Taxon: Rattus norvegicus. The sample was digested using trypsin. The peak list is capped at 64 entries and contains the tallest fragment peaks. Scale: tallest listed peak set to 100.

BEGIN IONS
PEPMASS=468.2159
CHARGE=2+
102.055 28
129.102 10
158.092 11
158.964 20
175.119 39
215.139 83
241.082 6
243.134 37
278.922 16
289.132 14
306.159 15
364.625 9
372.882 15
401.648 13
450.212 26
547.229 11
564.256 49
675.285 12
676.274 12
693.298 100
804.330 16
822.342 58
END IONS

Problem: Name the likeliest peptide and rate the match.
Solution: IEENGSMR, very high, 99%

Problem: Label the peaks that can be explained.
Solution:
y1: 175.119
y2: 306.159
y4: 450.212
y5: 564.256
y6: 693.298
y7: 822.342
b2: 243.134
y1-17: 158.092
y2-17: 289.132
y5-17: 547.229
y6-18: 675.285
y6-17: 676.274
y7-18: 804.330
a2: 215.139
imm E: 102.055

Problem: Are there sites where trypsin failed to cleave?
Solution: No.